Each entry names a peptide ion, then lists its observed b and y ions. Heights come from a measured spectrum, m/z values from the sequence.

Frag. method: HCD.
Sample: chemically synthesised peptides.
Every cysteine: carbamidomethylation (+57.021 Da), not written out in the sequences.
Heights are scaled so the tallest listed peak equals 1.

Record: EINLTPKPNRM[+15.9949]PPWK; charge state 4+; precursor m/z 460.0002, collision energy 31
mz: 147.113 ab: 0.40 annotation: y1
mz: 243.134 ab: 0.06 annotation: b2
mz: 333.192 ab: 0.04 annotation: y2
mz: 390.546 ab: 0.04 annotation: y9³⁺
mz: 422.897 ab: 0.38 annotation: y10³⁺
mz: 430.245 ab: 0.05 annotation: y3
mz: 456.580 ab: 0.64 annotation: y11³⁺
mz: 472.742 ab: 0.03 annotation: y7²⁺
mz: 494.275 ab: 0.09 annotation: y12³⁺
mz: 502.270 ab: 0.04 annotation: b13³⁺
mz: 504.280 ab: 0.03 annotation: b9²⁺
mz: 521.269 ab: 1.00 annotation: y8²⁺
mz: 527.298 ab: 0.18 annotation: y4
mz: 532.289 ab: 0.33 annotation: y13³⁺
mz: 633.842 ab: 0.95 annotation: y10²⁺
mz: 674.333 ab: 0.03 annotation: y5
mz: 684.366 ab: 0.51 annotation: y11²⁺
mz: 740.908 ab: 0.06 annotation: y12²⁺
mz: 752.901 ab: 0.05 annotation: b13²⁺
mz: 1041.530 ab: 0.08 annotation: y8

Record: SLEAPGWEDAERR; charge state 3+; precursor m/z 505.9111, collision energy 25
mz: 166.114 ab: 0.01 annotation: y2²⁺
mz: 175.119 ab: 0.01 annotation: y1
mz: 201.123 ab: 0.15 annotation: b2
mz: 266.154 ab: 0.01 annotation: y4²⁺
mz: 323.667 ab: 0.01 annotation: y5²⁺
mz: 330.166 ab: 0.05 annotation: b3
mz: 331.220 ab: 0.02 annotation: y2
mz: 401.203 ab: 0.02 annotation: b4
mz: 481.228 ab: 0.01 annotation: y7²⁺
mz: 509.739 ab: 0.02 annotation: y8²⁺
mz: 531.300 ab: 0.01 annotation: y4
mz: 558.265 ab: 0.41 annotation: y9²⁺
mz: 593.784 ab: 0.31 annotation: y10²⁺
mz: 646.327 ab: 0.01 annotation: y5
mz: 658.305 ab: 1.00 annotation: y11²⁺
mz: 714.847 ab: 0.01 annotation: y12²⁺

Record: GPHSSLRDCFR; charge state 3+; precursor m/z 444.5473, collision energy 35
mz: 155.081 ab: 0.15 annotation: b2
mz: 175.119 ab: 0.19 annotation: y1
mz: 292.140 ab: 0.06 annotation: b3
mz: 322.187 ab: 0.03 annotation: y2
mz: 379.172 ab: 0.02 annotation: b4
mz: 433.719 ab: 0.04 annotation: y6²⁺
mz: 477.235 ab: 0.14 annotation: y7²⁺
mz: 482.218 ab: 0.17 annotation: y3
mz: 520.751 ab: 1.00 annotation: y8²⁺
mz: 589.280 ab: 0.81 annotation: y9²⁺
mz: 597.245 ab: 0.07 annotation: y4
mz: 637.807 ab: 0.03 annotation: y10²⁺

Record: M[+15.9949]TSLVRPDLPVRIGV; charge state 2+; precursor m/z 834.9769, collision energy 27
mz: 175.108 ab: 0.01 annotation: y2
mz: 249.090 ab: 0.03 annotation: b2
mz: 444.293 ab: 0.02 annotation: y4
mz: 449.206 ab: 0.02 annotation: b4
mz: 548.275 ab: 0.03 annotation: b5
mz: 640.414 ab: 0.09 annotation: y6
mz: 667.419 ab: 0.02 annotation: y12²⁺
mz: 691.385 ab: 0.16 annotation: b12²⁺
mz: 704.376 ab: 0.05 annotation: b6
mz: 710.935 ab: 0.04 annotation: y13²⁺
mz: 747.927 ab: 0.04 annotation: b13²⁺
mz: 753.498 ab: 1.00 annotation: y7
mz: 761.459 ab: 0.02 annotation: y14²⁺
mz: 776.437 ab: 0.04 annotation: b14²⁺
mz: 916.456 ab: 0.71 annotation: b8
mz: 965.578 ab: 0.15 annotation: y9
mz: 1029.540 ab: 0.07 annotation: b9